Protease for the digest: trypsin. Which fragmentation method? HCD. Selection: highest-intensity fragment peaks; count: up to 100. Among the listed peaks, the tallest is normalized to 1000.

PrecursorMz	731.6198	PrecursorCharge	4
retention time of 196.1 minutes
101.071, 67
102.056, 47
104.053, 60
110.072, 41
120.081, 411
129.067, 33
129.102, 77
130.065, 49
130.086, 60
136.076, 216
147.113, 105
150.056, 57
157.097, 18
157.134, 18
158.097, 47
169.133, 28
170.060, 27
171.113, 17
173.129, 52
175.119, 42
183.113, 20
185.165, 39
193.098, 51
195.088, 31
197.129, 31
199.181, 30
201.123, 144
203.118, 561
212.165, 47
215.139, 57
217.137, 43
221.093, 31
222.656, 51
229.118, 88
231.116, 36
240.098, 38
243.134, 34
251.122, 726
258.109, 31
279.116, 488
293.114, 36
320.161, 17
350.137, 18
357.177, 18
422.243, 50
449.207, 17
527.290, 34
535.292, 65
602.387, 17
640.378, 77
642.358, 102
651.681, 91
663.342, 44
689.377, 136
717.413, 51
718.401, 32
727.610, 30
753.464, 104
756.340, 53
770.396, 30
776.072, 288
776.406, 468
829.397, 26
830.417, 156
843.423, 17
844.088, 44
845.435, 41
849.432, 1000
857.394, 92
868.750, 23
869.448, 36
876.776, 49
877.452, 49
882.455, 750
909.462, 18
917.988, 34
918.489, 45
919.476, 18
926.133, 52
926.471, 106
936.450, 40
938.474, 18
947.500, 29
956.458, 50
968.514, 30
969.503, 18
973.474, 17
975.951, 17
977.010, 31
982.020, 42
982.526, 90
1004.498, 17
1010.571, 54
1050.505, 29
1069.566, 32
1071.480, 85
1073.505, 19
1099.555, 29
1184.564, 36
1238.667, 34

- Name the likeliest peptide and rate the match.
  FMVGYEMLAQAQRDLTPEQAAERLR (99%)

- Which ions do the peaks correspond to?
  849.432 (y22+++); 882.455 (y23+++); 251.122 (a2+); 279.116 (b2+); 776.406 (y20+++ isotope); 120.081 (imm(F)); 776.072 (y20+++); 136.076 (imm(Y)); 830.417 (y21+++); 201.123 (int. DL-CO); 689.377 (y18+++); 926.471 (y24+++ isotope); 642.358 (y11++); 651.681 (y17+++); 229.118 (int. DL); 129.102 (int. VG-CO); 101.071 (imm(Q)); 535.292 (y9++); 104.053 (imm(M)); 215.139 (int. LT); 926.133 (y24+++); 222.656 (y3++); 193.098 (int. GY-CO); 422.243 (y7++); 102.056 (imm(E)); 175.119 (y1+); 240.098 (int. EQ-H2O); 231.116 (int. MV); 293.114 (int. YE); 1069.566 (y9+); 221.093 (int. GY); 258.109 (int. EQ); 197.129 (int. LT-H2O); 977.010 (y17++); 968.514 (y17-NH3++); 157.097 (int. VG); 350.137 (int. GYE); 449.207 (int. VGYE); 320.161 (int. VGY)

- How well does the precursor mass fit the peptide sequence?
  The calculated m/z is 731.6193, so the error is +0.7 ppm.

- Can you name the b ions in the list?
  b2.

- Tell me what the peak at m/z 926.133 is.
  Peak m/z 926.133 -> y24+++: the last 24 residues (MVGYEMLAQAQRDLTPEQAAERLR), charge 3+.